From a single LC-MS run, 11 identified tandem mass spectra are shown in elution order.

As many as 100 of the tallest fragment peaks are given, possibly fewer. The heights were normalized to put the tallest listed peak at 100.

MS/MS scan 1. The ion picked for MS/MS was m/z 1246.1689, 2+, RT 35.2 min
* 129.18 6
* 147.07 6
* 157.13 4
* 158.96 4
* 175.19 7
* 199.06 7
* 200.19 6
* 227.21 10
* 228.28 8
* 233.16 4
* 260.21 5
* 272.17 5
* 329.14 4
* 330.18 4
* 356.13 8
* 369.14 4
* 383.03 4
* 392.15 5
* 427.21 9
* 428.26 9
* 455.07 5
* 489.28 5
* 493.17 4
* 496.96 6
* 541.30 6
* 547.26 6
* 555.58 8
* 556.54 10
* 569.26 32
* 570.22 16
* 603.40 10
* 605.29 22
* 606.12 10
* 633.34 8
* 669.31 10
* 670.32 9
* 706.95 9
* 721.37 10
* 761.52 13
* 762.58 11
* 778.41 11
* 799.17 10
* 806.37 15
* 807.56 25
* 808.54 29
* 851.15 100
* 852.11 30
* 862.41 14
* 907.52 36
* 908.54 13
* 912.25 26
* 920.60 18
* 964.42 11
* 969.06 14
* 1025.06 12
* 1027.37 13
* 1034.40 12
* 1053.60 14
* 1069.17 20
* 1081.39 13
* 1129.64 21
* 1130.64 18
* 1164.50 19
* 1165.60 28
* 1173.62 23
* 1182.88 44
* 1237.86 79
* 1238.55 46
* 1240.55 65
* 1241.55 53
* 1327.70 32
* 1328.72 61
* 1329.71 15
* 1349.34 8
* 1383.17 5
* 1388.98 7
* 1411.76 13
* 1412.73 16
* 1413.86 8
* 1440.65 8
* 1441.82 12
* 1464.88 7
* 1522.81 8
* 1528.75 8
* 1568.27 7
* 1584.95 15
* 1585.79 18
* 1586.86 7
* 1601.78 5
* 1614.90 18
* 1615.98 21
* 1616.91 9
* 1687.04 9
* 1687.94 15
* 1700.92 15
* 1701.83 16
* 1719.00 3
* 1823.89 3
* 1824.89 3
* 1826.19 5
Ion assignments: y1-H2O 129.18, y1 147.07, b3 356.13, b4 427.21, y4 489.28, b6 669.31, a7 778.41, b7 806.37, b8 907.52, b8 M+1 908.54, y17++ 912.25, b9 964.42, b10-NH3 1034.40, b11 1164.50, y12 1327.70, y13 1440.65, y15 1584.95, y15 M+1 1585.79, b16-NH3 1700.92, b16-NH3 M+1 1701.83
Assignment: VQQAELHTGSLPQIQSTALRGEK
Reliability: almost certain, 99%
Other possibilities: none
Precursor mass error: +1.7 ppm; Order not shown by the fragments: V1-Q3, E5-L6, P12-L19, R20-E22

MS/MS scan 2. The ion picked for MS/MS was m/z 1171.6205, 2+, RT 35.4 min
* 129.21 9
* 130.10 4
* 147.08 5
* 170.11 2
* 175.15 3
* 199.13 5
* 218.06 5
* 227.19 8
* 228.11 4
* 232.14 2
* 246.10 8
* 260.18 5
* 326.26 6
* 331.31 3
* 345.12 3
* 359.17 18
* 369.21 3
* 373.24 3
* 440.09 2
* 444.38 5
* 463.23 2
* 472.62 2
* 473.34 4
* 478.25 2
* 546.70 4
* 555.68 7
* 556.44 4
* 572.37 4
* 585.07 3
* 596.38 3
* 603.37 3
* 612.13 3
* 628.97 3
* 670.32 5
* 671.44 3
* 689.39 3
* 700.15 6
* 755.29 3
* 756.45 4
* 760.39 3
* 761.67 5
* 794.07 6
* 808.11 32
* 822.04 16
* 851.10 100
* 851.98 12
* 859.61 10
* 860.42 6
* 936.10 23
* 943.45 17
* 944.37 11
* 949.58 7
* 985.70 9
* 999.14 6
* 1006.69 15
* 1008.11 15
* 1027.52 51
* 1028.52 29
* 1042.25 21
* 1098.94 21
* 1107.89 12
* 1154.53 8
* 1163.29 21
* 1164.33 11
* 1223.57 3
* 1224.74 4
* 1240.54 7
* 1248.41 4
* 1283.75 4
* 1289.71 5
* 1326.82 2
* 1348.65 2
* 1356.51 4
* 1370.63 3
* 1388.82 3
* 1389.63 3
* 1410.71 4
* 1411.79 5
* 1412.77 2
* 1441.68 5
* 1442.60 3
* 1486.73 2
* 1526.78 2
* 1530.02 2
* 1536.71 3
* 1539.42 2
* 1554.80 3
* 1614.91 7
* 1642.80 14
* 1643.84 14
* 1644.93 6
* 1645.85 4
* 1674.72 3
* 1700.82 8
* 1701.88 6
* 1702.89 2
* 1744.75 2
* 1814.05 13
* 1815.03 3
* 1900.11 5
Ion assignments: y1-H2O 129.21, y1 147.08, b2-NH3 199.13, y2 260.18, b3 331.31, y3 373.24, y4 444.38, y5 572.37, b6-NH3 612.13, b16++ 822.04, y18++ 949.58, y9 985.70, y19++ 1006.69, b20++ or y10 1042.25, y21++ 1107.89, b12-NH3 1283.75, y13-NH3 1326.82, b14 1486.73, b15-NH3 1526.78, b16 1642.80, b16 M+1 1643.84
Assignment: KSDNPSITRDVSGEGVQQALLK
Reliability: almost certain, 99%
Other possibilities: none
Precursor mass error: +1.2 ppm; Order not shown by the fragments: S2-D3, P5-G13, G15-V16

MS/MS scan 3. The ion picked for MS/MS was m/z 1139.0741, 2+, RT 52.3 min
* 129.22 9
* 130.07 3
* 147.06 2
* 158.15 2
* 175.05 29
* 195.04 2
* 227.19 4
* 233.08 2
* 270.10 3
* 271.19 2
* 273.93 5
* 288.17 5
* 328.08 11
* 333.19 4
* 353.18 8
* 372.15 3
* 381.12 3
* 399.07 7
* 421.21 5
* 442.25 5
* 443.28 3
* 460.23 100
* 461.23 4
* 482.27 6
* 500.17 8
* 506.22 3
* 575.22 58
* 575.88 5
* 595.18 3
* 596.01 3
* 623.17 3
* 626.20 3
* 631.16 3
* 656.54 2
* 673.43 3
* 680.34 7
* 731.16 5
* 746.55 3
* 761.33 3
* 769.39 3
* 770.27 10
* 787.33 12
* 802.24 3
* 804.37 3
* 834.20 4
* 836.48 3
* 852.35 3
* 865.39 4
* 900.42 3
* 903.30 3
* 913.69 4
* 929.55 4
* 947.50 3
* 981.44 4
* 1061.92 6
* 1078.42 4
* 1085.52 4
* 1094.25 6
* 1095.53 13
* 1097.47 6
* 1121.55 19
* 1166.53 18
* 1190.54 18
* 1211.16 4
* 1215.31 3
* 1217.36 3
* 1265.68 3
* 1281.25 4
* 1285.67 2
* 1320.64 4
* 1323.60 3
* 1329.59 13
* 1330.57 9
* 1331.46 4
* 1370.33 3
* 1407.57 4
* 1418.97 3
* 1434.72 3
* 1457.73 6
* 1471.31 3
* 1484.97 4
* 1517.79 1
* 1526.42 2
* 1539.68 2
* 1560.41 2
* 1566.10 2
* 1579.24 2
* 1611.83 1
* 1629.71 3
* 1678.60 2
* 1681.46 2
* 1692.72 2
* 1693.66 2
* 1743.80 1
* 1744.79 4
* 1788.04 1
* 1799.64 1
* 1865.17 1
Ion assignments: y1-H2O 129.22, y1 147.06, b3 273.93, y3 333.19, b4 421.21, a5 506.22, y11-H2O++ 575.22, b6-NH3 631.16, b7-H2O 731.16, y7 769.39, b8-H2O 802.24, y8-H2O 852.35, y20++ 1095.53, y11 1166.53, b11-H2O 1190.54, y12 1329.59, y12 M+1 1330.57, b13 1407.57, y13 1457.73, y15-H2O 1611.83, y15 1629.71
Assignment: SADFLNTAKYPQATFTSTSVK
Reliability: almost certain, 99%
Other possibilities: none
Precursor mass error: +0.5 ppm; Order not shown by the fragments: A2-D3, L5-N6, T7-A8, P11-A13, F15-T18, S19-V20

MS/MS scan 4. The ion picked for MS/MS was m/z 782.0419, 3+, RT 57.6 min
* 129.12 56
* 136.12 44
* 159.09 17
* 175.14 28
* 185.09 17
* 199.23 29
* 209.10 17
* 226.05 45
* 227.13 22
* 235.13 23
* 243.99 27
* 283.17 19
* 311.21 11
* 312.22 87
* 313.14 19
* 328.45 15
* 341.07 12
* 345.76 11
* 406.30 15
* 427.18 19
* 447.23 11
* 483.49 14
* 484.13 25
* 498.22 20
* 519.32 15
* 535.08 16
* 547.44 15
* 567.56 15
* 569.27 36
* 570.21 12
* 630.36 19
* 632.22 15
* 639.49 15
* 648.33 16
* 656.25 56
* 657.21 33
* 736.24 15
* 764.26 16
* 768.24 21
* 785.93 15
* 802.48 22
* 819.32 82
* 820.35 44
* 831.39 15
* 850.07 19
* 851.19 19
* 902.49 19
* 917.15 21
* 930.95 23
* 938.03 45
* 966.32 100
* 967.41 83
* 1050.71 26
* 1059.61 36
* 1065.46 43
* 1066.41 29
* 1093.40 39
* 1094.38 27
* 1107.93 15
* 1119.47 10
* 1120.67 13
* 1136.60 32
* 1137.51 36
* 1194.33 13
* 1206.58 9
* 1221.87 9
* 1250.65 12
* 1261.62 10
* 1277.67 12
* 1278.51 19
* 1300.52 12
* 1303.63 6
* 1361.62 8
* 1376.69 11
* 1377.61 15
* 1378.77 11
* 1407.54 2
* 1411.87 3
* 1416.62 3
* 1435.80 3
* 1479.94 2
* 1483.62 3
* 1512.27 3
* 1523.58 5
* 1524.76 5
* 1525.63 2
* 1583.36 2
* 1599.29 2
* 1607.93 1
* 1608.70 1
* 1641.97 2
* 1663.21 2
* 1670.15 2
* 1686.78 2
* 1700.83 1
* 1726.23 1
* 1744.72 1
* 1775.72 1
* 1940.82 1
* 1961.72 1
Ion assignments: b2++ 129.12, imm Y 136.12, y1 175.14, y9++ 498.22, b7-H2O 736.24, b9 966.32, y11 or b12 1250.65, y12-H2O 1303.63, b16 1686.78
Assignment: QQEPGLTDPGARVYSSHSMGAR
Reliability: highly likely, 90%
Other possibilities: none
Precursor mass error: +0.5 ppm; Order not shown by the fragments: E3-P9, G10-V13, Y14-S16, H17-A21

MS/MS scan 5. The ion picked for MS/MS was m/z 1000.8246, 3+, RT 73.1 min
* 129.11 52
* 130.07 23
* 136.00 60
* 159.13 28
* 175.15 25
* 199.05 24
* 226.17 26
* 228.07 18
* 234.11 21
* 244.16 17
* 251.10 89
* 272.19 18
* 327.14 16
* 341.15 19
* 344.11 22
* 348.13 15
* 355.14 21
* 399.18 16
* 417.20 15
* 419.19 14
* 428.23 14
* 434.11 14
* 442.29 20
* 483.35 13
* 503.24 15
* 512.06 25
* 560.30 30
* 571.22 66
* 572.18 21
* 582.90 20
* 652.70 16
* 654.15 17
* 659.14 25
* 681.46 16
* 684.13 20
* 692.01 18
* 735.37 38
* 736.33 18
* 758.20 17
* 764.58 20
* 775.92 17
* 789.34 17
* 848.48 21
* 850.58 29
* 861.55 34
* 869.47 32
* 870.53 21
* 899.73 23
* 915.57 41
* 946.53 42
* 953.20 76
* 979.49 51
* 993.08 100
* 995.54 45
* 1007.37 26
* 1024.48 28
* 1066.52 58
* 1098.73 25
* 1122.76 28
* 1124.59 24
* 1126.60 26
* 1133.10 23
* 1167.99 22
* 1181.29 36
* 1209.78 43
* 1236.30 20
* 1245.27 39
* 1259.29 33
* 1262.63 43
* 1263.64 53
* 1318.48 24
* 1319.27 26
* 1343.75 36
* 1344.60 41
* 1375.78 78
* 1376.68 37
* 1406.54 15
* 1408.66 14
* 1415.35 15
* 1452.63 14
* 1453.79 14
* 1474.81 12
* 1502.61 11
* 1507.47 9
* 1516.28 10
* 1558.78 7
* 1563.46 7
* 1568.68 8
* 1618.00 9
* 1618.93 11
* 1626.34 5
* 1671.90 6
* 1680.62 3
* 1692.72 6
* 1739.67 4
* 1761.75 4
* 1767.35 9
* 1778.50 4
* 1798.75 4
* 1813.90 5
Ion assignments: y1 175.15, b2 251.10, b3-NH3 348.13, y4-H2O 399.18, y4 417.20, b4 512.06, y13++ 735.37, y14-H2O++ 775.92, y15++ 850.58, b7 869.47, b7 M+1 870.53, y18++ 993.08, y19++ 1066.52, y10-H2O 1124.59, y22-H2O++ 1236.30, y22++ 1245.27, y23++ 1318.48, y24++ 1375.78, y14 1568.68, y16 1798.75
Assignment: LHNM(ox)EDLFGEVMVPTEEVVEIRGGQR
Reliability: almost certain, 99%
Other possibilities: none
Precursor mass error: +1.3 ppm; Order not shown by the fragments: L1-H2, E5-L7, G9-E10, P14-R22, G23-Q25

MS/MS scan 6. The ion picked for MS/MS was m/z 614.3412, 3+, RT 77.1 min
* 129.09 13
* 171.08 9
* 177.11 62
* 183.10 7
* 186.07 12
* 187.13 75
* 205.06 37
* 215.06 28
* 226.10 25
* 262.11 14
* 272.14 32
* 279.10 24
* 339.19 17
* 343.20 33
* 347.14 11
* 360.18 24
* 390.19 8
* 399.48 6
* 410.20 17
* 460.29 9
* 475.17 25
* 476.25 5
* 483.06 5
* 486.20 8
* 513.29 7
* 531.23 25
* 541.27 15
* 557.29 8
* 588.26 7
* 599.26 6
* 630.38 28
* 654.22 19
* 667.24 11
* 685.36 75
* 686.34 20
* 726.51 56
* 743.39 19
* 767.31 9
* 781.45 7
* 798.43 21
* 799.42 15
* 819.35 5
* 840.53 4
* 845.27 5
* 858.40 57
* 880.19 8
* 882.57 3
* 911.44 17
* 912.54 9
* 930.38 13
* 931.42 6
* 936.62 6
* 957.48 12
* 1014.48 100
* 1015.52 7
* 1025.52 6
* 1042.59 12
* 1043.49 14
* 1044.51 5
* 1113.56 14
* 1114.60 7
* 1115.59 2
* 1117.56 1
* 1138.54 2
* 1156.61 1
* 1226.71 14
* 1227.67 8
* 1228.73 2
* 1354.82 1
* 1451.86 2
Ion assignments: y1-H2O 129.09, a2 177.11, b2-H2O 187.13, b2 205.06, b3 262.11, y6++ or y3-NH3 343.20, y3 360.18, b4 390.19, y4 475.17, y4 M+1 476.25, y10++ 557.29, y5 588.26, y6 685.36, y6 M+1 686.34, y13++ 726.51, y7 798.43, y8 911.44, y8 M+1 912.54, b9 930.38, b9 M+1 931.42, y9 1042.59, b10 1043.49, b10 M+1 1044.51, y10 1113.56, y10 M+1 1114.60, b11-H2O 1138.54, b11 1156.61, y11 1226.71, y11 M+1 1227.67, y12 1354.82, y13 1451.86
Assignment: GFGQPQLAMILPLDGRK
Reliability: almost certain, 99%
Other possibilities: none
Precursor mass error: -0.6 ppm; Order not shown by the fragments: G1-F2, G15-K17

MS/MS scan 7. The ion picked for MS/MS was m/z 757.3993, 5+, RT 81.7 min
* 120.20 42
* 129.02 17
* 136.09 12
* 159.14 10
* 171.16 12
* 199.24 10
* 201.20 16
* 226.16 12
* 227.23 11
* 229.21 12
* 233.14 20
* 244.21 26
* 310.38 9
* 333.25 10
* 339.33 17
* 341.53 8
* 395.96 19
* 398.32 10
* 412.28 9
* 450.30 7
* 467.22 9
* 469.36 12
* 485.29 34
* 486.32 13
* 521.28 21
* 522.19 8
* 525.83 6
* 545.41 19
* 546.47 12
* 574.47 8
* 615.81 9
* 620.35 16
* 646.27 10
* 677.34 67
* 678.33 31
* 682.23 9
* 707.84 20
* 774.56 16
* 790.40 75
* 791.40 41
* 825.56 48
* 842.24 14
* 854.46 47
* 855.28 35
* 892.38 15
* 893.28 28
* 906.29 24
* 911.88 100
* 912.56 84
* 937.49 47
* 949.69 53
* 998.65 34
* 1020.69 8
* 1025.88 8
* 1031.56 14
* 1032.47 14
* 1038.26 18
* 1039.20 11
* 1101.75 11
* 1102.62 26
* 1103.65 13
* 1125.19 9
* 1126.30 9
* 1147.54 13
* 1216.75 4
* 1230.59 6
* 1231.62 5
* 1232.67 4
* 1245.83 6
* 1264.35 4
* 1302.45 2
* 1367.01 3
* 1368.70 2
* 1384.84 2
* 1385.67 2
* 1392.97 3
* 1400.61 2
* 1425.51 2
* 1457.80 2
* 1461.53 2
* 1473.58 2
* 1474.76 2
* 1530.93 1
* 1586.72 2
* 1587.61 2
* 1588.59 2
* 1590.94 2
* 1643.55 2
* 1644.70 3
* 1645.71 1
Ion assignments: imm F 120.20, y1-H2O 129.02, y2-H2O 226.16, y2 244.21, b7++ 339.33, b8++ 395.96, b4 450.30, y5-H2O 467.22, b9++ 469.36, y5 485.29, y5 M+1 486.32, b5 521.28, b5 M+1 522.19, b10++ 525.83, y12++ 574.47, b6 620.35, b7 677.34, b7 M+1 678.33, b8 790.40, b8 M+1 791.40, y9 854.46, y27+++ 911.88, b9 937.49, y28+++ 949.69, y29+++ 998.65, y20++ 1038.26, y12 1147.54, y27++ 1367.01
Assignment: HQIAAVGLFLGDGDSVKVTQLDEELGHVGLAQPGSPK
Reliability: highly likely, 90%
Other possibilities: none
Precursor mass error: -1.0 ppm; Order not shown by the fragments: H1-A4, G11-K17, V18-L25, G26-V28, G29-Q32, P33-S35, P36-K37

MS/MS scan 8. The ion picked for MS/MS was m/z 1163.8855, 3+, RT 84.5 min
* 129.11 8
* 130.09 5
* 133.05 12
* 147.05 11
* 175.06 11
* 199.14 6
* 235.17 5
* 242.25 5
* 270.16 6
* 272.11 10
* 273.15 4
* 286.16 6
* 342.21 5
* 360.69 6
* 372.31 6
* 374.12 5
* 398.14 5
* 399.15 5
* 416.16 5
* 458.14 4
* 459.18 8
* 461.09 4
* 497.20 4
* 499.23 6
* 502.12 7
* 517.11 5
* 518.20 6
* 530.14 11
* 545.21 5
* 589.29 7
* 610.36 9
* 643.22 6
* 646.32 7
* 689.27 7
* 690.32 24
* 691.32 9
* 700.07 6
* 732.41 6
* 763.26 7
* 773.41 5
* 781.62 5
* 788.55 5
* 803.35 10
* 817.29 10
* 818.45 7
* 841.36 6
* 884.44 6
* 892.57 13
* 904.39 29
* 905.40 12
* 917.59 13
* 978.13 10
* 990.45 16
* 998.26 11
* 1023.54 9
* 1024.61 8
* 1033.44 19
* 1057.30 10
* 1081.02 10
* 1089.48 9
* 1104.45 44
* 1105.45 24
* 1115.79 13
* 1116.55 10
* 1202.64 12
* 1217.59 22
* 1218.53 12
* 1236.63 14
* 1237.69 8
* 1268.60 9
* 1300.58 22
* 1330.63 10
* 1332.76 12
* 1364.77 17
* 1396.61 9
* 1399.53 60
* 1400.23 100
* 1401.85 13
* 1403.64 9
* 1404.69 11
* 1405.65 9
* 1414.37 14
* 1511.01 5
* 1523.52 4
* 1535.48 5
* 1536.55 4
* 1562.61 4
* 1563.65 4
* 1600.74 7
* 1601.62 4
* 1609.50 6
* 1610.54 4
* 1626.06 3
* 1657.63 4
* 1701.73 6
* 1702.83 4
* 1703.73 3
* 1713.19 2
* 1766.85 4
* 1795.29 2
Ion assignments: y1 175.06, y2-NH3 272.11, b5-H2O 398.14, b5 416.16, b6-H2O 499.23, y4 502.12, b6 517.11, y5 589.29, y6 690.32, y6 M+1 691.32, b8 763.26, y7 803.35, y8 904.39, y8 M+1 905.40, y9 1033.44, b11 or y10 1104.45, y11 1217.59, y11 M+1 1218.53, y24++ 1300.58, y12 1330.63, b13 1396.61, b27++ 1400.23, y26-H2O++ 1404.69, b15 1600.74, b15 M+1 1601.62, b16 1657.63
Assignment: GGGDETFVQGRYEGFGPNGSM(ox)IIAETLTSNVNR
Reliability: almost certain, 99%
Other possibilities: none
Precursor mass error: +2.3 ppm; Order not shown by the fragments: G1-E5, F7-V8, G10-E13, G14-F15, P17-M21, I23-A24, N30-N32

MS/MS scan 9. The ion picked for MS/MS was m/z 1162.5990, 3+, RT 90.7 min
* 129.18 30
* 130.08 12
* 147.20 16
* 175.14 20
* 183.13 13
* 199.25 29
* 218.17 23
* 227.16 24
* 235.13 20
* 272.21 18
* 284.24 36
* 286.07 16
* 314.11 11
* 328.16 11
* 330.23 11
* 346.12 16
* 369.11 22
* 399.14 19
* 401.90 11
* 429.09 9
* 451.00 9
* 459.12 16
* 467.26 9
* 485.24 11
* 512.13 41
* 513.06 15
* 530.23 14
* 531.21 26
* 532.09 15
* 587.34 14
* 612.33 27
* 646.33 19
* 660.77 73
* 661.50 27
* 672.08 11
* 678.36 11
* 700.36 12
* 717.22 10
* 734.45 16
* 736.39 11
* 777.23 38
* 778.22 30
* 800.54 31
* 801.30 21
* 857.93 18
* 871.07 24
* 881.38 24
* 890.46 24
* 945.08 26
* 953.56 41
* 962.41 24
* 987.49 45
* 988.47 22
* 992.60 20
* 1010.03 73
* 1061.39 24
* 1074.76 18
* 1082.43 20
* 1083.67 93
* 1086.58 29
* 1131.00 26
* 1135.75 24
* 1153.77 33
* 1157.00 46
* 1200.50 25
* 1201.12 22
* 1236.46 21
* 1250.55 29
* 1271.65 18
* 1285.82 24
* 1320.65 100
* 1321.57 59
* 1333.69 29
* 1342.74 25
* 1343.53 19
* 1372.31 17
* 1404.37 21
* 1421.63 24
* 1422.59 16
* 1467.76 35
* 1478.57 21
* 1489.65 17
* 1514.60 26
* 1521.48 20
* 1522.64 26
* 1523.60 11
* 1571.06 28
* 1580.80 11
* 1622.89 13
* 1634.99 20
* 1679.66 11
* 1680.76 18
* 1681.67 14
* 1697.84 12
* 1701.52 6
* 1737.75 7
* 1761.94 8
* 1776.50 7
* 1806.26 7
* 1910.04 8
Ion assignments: y1 147.20, y2 218.17, y3-H2O 328.16, y3 346.12, y4 or y9++ 459.12, y5 530.23, y6 587.34, y12++ 612.33, y13++ 660.77, b11++ 672.08, y7 700.36, y14++ 734.45, b12++ 736.39, b15-H2O++ 871.07, b16++ 953.56, y10 987.49, y10 M+1 988.47, b17++ 1010.03, y29+++ 1082.43, b18++ 1083.67, y11 1086.58, b20++ 1200.50, y24++ or b21++ 1250.55, b10 1271.65, b22++ 1285.82, y13 1320.65, y13 M+1 1321.57, b11 1342.74, y14 1467.76, b26++ 1478.57, b28++ 1571.06, y15 1580.80, y29++ 1622.89, b29++ 1634.99, y30++ 1679.66
Assignment: KLFDRYYGEVAEEGTFLFPHVADTLGALQAK
Reliability: almost certain, 99%
Other possibilities: none
Precursor mass error: +2.4 ppm; Order not shown by the fragments: F3-V10, E13-F16, D23-T24, A27-L28

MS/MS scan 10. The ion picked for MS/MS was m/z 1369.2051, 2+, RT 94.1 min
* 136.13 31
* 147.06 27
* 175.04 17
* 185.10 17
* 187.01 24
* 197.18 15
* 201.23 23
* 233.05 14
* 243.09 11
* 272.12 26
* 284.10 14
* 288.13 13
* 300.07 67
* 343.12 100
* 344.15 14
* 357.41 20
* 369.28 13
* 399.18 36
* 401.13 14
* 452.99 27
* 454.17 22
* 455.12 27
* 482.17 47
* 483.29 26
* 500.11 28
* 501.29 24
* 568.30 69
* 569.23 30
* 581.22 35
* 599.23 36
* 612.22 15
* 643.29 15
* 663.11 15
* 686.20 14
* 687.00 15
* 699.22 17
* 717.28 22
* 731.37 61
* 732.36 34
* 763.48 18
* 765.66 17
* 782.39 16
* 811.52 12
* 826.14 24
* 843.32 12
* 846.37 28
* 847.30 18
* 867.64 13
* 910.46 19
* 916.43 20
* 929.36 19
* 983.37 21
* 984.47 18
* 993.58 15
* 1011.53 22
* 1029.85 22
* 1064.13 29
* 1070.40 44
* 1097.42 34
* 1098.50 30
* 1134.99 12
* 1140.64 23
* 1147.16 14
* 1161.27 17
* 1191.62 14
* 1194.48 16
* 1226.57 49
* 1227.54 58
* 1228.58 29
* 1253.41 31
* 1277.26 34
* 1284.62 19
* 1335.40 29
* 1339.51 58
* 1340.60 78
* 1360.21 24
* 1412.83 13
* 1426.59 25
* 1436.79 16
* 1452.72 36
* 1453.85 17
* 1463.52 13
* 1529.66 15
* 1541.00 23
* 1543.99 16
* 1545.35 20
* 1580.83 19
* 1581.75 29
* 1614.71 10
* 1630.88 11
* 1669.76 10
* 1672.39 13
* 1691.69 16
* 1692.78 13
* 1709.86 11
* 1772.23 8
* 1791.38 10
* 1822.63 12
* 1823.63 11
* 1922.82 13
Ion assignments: imm Y 136.13, y1 147.06, b2 187.01, a3 272.12, b3 300.07, y3 343.12, b4 399.18, b5-H2O 482.17, b5 500.11, y5 568.30, y5 M+1 569.23, b6-H2O 581.22, b6 599.23, b7 686.20, y6 731.37, y6 M+1 732.36, y7 846.37, y7 M+1 847.30, b9 916.43, y8 983.37, b10-H2O 1011.53, y18++ 1070.40, y9 1097.42, y10 1226.57, y11 1339.51, y23++ 1340.60, p-H2O++ 1360.21, y12 1452.72, y12 M+1 1453.85, y13 1580.83, y16 1922.82
Assignment: GELVTVSETLQQILENHDYPQPVK
Reliability: almost certain, 99%
Other possibilities: none
Precursor mass error: -0.5 ppm; Order not shown by the fragments: L10-Q11, P20-Q21, P22-V23

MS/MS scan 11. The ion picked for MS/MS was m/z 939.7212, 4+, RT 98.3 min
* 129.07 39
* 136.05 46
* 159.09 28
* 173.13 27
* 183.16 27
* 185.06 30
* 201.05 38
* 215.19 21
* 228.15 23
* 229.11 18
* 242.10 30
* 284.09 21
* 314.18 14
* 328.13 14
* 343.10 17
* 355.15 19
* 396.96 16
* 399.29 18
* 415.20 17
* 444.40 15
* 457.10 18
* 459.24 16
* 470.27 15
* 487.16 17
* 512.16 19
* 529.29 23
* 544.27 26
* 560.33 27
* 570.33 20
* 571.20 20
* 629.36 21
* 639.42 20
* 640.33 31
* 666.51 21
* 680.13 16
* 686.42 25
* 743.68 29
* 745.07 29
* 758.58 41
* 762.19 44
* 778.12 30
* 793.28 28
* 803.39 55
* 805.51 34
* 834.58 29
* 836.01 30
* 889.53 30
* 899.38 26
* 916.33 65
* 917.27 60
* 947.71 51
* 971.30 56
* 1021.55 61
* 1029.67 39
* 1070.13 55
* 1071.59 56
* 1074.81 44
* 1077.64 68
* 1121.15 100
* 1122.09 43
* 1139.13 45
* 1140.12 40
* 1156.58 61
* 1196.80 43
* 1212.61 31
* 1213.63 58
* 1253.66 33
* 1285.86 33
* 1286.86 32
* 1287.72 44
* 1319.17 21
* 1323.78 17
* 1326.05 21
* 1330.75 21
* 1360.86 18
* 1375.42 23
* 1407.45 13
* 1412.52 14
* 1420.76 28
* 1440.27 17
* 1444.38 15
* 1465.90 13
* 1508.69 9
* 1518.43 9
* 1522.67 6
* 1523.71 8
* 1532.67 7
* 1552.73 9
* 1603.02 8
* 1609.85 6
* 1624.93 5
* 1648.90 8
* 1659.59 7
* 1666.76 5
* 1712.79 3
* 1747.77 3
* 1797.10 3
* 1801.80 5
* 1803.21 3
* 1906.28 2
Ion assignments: a1 129.07, imm Y 136.05, imm W 159.09, b2 343.10, y10++ 629.36, b5 640.33, b13++ 758.58, b6 803.39, y7 836.01, b7 916.33, y25+++ 947.71, y16++ 971.30, b18++ 1029.67, y18++ 1077.64, y19++ 1121.15, y20++ 1156.58, y21++ 1213.63, b23++ 1319.17, b11 1330.75, y25++ 1420.76, b26++ 1518.43
Assignment: RWPAEYLPGIFNASLVDEVLDIHQRDAENTMR
Reliability: almost certain, 99%
Other possibilities: none
Precursor mass error: +0.8 ppm; Order not shown by the fragments: R1-W2, P3-E5, P8-F11, L15-V16, D17-E18, V19-I22, Q24-R25, A27-R32

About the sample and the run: Cleaved with trypsin. Peptides were fragmented with HCD and the spectra were recorded on Orbitrap Fusion. The fragment scans are low resolution (about ±0.5 m/z).